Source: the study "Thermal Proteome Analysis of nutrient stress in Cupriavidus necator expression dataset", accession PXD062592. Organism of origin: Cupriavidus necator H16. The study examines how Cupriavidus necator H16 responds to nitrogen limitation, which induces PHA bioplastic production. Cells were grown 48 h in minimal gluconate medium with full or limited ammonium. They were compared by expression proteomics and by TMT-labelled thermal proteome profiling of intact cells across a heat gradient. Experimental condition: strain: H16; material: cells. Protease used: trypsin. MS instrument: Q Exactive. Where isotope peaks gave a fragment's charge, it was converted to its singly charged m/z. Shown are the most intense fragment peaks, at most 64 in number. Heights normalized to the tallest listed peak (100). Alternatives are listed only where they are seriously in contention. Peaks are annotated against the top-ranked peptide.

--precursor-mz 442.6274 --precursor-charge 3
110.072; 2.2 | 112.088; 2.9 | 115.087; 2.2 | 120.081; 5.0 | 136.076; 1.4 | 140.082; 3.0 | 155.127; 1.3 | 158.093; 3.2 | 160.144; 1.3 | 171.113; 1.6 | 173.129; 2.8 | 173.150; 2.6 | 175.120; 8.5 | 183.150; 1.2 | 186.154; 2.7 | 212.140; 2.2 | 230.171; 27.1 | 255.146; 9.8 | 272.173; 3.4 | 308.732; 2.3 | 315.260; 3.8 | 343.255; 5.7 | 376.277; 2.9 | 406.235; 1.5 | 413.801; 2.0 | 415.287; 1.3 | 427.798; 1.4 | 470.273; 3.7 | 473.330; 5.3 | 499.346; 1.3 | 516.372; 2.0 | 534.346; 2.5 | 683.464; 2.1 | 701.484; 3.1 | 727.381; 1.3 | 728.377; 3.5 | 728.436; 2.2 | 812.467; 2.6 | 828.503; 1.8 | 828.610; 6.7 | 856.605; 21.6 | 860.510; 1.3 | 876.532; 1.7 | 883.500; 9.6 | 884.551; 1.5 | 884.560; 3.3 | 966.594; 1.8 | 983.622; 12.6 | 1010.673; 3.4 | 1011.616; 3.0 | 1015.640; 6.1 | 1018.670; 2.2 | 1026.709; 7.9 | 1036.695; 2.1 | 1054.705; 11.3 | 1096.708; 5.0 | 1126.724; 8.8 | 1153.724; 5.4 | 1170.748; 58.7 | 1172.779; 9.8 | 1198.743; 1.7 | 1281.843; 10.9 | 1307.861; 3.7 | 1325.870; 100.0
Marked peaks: imm(R-NH3) 112.088; y1-NH3 158.093; y1 175.120; whole tag 230.171; y2-NH3 255.146; y2 272.173; a1 315.260; b1 343.255; y4 470.273; b3 499.346; a4 828.610; b4 856.605; y6 884.551; y7-NH3 966.594; y7 983.622; a6 1026.709; b6-H2O 1036.695; b6 1054.705; prec 1325.870
Possible peptides:
- [TMT6plex]-IVGK[TMT6plex]PTPR, 0.99
Theoretical neutral mass: 1324.8597 Da | Precursor error: +0.5 ppm | Matched intensity: 54% | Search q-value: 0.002 | Precursor neutral mass: 1324.860 Da